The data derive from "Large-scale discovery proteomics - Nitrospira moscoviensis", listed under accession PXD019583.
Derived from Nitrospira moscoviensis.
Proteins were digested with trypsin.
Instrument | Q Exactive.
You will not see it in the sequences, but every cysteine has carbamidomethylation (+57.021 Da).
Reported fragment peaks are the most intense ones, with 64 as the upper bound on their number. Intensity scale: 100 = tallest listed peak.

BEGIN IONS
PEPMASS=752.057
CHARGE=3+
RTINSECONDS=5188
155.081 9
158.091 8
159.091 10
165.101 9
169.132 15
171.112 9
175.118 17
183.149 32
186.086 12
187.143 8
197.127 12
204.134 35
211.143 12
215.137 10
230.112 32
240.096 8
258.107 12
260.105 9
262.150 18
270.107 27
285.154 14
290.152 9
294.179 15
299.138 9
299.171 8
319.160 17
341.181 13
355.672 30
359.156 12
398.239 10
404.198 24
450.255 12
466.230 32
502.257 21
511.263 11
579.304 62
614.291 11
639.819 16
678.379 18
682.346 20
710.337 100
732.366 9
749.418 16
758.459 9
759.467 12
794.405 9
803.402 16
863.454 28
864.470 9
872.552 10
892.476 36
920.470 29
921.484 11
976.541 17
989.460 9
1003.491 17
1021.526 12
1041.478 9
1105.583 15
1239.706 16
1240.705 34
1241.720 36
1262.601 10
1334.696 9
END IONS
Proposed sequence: RHGVEMPITQEINAVLFDGK (confident, 99%)
Formula: C99H160N28O30S | Bonds covered: 14 of 19 | Protein: Glycerol-3-phosphate dehydrogenase [NAD(P)+] (gpsA, A0A0K2G7I1) | Position in protein: 301-320 | Protein's organism: Nitrospira moscoviensis
Annotated peaks:
y2	204.13
y3	319.16
y4	466.23
y6	678.38
y7	749.42
y8	863.45
y9	976.54
y10	1105.58
y12	1334.70
b4	450.26
b5	579.30
b5^2+	290.15
b6	710.34
b6^2+	355.67
b7^2+	404.20
b8	920.47
b9	1021.53
b9^2+	511.26
b11^2+	639.82
b9-H2O^2+	502.26
a6	682.35
a8	892.48
int. NA-CO	158.09
int. AV	171.11
int. PI-CO	183.15
int. NA	186.09
int. IT-CO	187.14
int. IT-H2O	197.13
int. PI	211.14
int. IT	215.14
int. TQ	230.11
int. QE-H2O	240.10
int. QE	258.11
int. NAV	285.15
int. INA	299.17
int. TQE	359.16
int. INAV	398.24